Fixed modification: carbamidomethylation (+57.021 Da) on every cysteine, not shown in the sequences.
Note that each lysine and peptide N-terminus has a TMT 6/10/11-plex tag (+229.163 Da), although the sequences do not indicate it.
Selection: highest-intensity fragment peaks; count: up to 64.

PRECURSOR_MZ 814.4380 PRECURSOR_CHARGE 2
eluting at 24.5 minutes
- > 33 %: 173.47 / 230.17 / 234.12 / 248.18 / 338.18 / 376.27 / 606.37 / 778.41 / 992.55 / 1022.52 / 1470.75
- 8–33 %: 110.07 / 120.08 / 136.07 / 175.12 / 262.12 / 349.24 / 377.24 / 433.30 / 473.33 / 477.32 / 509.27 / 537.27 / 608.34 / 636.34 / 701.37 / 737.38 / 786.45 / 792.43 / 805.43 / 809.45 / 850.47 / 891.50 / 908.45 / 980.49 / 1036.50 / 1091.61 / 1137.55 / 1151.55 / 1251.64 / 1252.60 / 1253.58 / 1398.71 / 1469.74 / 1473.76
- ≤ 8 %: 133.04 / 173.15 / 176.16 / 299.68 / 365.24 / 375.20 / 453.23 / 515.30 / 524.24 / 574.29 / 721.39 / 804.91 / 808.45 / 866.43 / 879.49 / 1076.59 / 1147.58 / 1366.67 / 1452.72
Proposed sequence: FCVTLGDETK
Confidence in the match: 0.99
Other candidates: none
Modifications: only the fixed ones
Formula: C66[13C]8H120N14[15N]2O22S
Calculated monoisotopic mass: 1626.8693 Da
Precursor error: -4.8 ppm
Explained intensity: 49%
Bonds covered: 9 of 9
Taxon: Chaetomium thermophilum
Observed mass: 1626.861 Da
Order not shown by the fragments: none
Annotation:
376.27,y1
477.32,y2
606.37,y3
721.39,y4
778.41,y5
891.50,y6
992.55,y7
1091.61,y8
1251.64,y9
377.24,b1
537.27,b2
636.34,b3
737.38,b4
850.47,b5
1022.52,b7
1151.55,b8
1252.60,b9
349.24,a1
509.27,a2
608.34,a3
805.43,precursor-H2O 2+
120.08,immonium F
133.04,immonium C(cam)
230.17,tag ion

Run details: The sample was obtained from Thermochaetoides thermophila. Recorded for this sample: strain: CGMCC 3.17990; material: mycelium; medium: CCM medium; time: 3 days growth; temperature: 30, 50 and 55 °C mixed in one TMT set; fraction: 2. The sample was digested using trypsin. Setup: Q Exactive Plus, HCD.